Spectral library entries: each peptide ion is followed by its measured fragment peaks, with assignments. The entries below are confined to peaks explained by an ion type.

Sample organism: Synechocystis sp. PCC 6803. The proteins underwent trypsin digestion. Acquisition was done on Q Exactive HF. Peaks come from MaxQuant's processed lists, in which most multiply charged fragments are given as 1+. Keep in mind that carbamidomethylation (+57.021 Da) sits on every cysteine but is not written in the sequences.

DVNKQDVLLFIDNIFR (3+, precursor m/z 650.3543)
120.08 = 71 "immonium F"
175.12 = 15 "y1"
187.11 = 14 "a2"
199.18 = 6 "internal LL-CO"
215.10 = 7 "b2"
227.17 = 3 "internal LL"
230.08 = 3 "internal DN"
233.16 = 25 "internal LF-CO"
243.15 = 3 "internal NK"
261.16 = 9 "internal LF"
305.16 = 5 "y2-NH3"
322.19 = 12 "y2"
329.15 = 3 "b3"
343.16 = 7 "internal QDV"
400.20 = 3 "b7++"
435.27 = 4 "y3"
456.24 = 6 "internal QDVL"
471.26 = 3 "internal KQDV"
490.23 = 2 "internal FIDN"
532.29 = 3 "y4-NH3"
549.31 = 43 "y4"
585.30 = 12 "b5"
647.32 = 3 "y5-NH3"
664.34 = 81 "y5"
700.33 = 28 "b6"
777.42 = 79 "y6"
782.37 = 7 "b7-NH3"
799.39 = 43 "b7"
895.45 = 9 "b8-NH3"
912.48 = 47 "b8"
924.49 = 100 "y7"
1008.54 = 2 "b9-NH3"
1025.56 = 18 "b9"
1037.58 = 30 "y8"
1150.66 = 3 "y9"
1172.63 = 3 "b10"
Assignment confidence: confident